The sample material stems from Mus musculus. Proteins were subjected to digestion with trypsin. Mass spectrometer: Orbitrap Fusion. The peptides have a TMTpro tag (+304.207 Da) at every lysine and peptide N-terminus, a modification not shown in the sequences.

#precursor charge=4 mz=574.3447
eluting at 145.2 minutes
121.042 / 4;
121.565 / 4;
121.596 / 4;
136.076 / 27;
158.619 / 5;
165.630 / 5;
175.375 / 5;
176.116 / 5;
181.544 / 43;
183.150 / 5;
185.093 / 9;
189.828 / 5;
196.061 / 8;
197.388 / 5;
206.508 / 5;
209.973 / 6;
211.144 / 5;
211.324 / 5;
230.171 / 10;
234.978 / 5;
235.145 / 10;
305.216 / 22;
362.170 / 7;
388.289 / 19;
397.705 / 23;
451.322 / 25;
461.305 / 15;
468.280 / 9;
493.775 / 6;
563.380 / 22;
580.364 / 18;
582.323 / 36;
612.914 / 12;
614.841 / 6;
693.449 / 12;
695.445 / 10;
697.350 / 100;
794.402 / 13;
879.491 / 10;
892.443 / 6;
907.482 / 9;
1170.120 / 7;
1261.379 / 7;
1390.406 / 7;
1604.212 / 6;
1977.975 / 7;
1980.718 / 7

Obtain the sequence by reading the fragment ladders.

Precursor m/z = 574.3447, charge = 4+, neutral mass = 2293.350 Da.

For the y series, read from the C-terminus and start from water plus a proton (19.018):
y1 451.322: +432.304 = K(+304.21)
y2 580.364: +129.042 = E
y3 693.449: +113.085 = L/I
Last y ion to MH+: 1600.91 = residues not identified by this step

Reading the b ions from the N-terminus, with a proton (1.007) as the start:
b1 468.280: +467.273 = Y with the terminal +304.21
b2 582.323: +114.043 = N
b3 697.350: +115.027 = D
b4 794.402: +97.052 = P
b5 907.482: +113.080 = L/I

Between the cleavages of b 907.482 and y 693.449, by the precursor mass: 694.43 = residues not identified by this step

That gives YNDPL{694.43}LEK; these steps do not settle the rest. Each L may be isoleucine.

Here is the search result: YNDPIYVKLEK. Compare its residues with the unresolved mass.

Gap 694.43 -> YVK[TMTpro] (694.434)
The peptide's calculated mass is 2293.350 Da.

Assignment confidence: confident
Annotation:
697.350 b3+
582.323 b2+
136.076 immonium Y
451.322 y1+
305.216 cleaved tag
563.380 y4++
580.364 y2+
794.402 b4+
612.914 y5++
693.449 y3+
695.445 YVK internal
879.491 a5+
907.482 b5+
468.280 b1+
211.144 PI internal
183.150 PI-CO internal